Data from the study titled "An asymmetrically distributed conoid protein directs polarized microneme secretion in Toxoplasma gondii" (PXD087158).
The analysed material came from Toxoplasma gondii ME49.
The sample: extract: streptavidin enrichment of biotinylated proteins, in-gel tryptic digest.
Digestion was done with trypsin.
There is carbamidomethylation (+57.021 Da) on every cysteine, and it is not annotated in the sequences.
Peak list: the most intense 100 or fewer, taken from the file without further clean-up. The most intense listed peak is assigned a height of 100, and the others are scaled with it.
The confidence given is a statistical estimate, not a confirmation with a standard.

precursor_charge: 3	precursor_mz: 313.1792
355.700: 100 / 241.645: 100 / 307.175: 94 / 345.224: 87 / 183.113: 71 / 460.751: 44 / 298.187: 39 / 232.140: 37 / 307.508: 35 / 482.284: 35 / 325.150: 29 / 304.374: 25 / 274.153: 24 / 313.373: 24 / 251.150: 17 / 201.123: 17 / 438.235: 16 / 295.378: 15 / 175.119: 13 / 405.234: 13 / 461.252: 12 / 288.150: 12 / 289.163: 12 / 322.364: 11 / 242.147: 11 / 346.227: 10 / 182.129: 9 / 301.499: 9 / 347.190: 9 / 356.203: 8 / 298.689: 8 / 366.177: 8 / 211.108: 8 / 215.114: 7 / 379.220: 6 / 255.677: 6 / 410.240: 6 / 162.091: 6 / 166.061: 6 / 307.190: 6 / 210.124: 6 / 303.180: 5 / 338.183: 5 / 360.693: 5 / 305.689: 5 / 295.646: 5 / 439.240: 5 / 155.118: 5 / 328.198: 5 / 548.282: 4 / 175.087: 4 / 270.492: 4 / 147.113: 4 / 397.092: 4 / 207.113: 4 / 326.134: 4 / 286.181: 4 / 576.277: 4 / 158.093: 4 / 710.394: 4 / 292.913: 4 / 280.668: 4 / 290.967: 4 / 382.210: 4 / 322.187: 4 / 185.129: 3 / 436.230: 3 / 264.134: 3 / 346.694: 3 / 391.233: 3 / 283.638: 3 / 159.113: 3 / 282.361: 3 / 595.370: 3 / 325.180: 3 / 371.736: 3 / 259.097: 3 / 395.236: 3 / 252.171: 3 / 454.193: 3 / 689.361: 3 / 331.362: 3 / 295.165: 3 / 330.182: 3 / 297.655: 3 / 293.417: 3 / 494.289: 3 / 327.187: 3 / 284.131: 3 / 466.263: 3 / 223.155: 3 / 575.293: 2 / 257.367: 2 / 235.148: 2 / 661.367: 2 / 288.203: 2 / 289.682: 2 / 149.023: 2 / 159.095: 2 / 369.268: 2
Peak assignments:
| m/z | ion |
|---|---|
| 175.12 | y1 +R |
| 232.14 | y2 +G |
| 345.22 | y3 +L |
| 482.28 | y4 +H |
| 241.65 | y4++ |
| 595.37 | y5 +L |
| 298.19 | y5++ |
| 710.39 | y6 +D |
| 355.70 | y6++ |
| 405.23 | y7++ +V |
| 270.49 | y7+++ |
| 382.21 | b7++ |
| 158.09 | y1-NH3 |
| 215.11 | y2-NH3 |
| 328.20 | y3-NH3 |
| 346.69 | y6-H2O++ |
| 347.19 | y6-NH3++ |
| 210.12 | b2-H2O |
| 211.11 | b2-NH3 |
| 325.15 | b3-H2O |
| 326.13 | b3-NH3 |
| 438.24 | b4-H2O |
| 575.29 | b5-H2O |
| 576.28 | b5-NH3 |
| 288.15 | b5-H2O++ |
| 689.36 | b6-NH3 |
| 307.18 | precursor-H2O+++ |
| 223.16 | int LH-CO |
| 251.15 | int LH |
| 366.18 | int DLH |
| 242.15 | y4++ isotope |
| 298.69 | y5++ isotope |
| 307.51 | precursor-H2O+++ isotope |
| 346.23 | y3 isotope |
| 356.20 | y6++ isotope |
| 439.24 | b4-H2O isotope |
Rank 1: QVDLHLGR - secure, 99%
Modified residues: none | Monoisotopic mass: 936.5141 Da | Precursor mass error: +1.8 ppm | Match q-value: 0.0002 | From protein: Ras-related protein Rab-5C, putative (TGME49_219720, S8G8J6) | Residues: 161-168 | Protein's organism: Toxoplasma gondii | Observed mass: 936.516 Da | Order not shown by the fragments: none